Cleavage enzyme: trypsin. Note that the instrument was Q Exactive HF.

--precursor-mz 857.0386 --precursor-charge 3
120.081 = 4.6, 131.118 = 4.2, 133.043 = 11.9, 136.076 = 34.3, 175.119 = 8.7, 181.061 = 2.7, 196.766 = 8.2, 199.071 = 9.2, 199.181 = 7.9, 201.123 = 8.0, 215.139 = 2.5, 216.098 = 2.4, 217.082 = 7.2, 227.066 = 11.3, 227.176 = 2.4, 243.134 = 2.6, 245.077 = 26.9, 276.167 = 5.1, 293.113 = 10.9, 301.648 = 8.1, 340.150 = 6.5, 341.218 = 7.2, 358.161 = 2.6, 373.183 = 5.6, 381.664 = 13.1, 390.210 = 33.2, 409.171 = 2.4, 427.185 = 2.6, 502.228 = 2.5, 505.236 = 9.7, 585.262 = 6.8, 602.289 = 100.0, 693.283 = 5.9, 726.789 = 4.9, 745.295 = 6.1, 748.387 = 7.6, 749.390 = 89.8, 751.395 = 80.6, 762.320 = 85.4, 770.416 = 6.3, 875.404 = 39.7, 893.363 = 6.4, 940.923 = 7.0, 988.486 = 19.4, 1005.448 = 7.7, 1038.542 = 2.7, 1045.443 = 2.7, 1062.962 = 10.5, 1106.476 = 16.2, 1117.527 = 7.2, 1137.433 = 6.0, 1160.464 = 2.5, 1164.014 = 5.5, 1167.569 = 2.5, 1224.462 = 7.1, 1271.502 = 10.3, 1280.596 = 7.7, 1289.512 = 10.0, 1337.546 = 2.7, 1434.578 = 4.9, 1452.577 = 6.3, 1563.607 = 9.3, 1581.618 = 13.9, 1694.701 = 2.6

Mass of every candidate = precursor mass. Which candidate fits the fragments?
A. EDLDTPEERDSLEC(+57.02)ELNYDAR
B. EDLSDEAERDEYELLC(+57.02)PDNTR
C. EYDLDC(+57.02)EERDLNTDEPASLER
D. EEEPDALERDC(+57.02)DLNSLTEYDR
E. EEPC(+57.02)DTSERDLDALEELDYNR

B - EDLSDEAERDEYELLC(+57.02)PDNTR.

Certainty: 0.99
Interpreted peaks: imm C(cam) = 133.043, imm Y = 136.076, y1 = 175.119, internal-LL-CO = 199.181, internal-LS = 201.123, internal-EL-CO = 215.139, internal-NT = 216.098, a2 = 217.082, b2-H2O = 227.066, internal-LL = 227.176, internal-EL = 243.134, b2 = 245.077, y2 = 276.167, internal-EY = 293.113, y5²⁺ = 301.648, b3-H2O = 340.150, b3 = 358.161, y3-NH3 = 373.183, y6²⁺ = 381.664, y3 = 390.210, b4-H2O = 427.185, y4 = 505.236, y5-NH3 = 585.262, y5 = 602.289, b12²⁺ = 726.789, y6-NH3 = 745.295, y6 = 762.320, y7 = 875.404, y15²⁺ = 940.923, y8 = 988.486, y16²⁺ = 1005.448, b9 = 1045.443, y17²⁺ = 1062.962, y18²⁺ = 1106.476, y9 = 1117.527, b10 = 1160.464, b11-H2O = 1271.502, y10 = 1280.596, b11 = 1289.512, b12-H2O = 1434.578, b12 = 1452.577, b13-H2O = 1563.607, b13 = 1581.618, b14 = 1694.701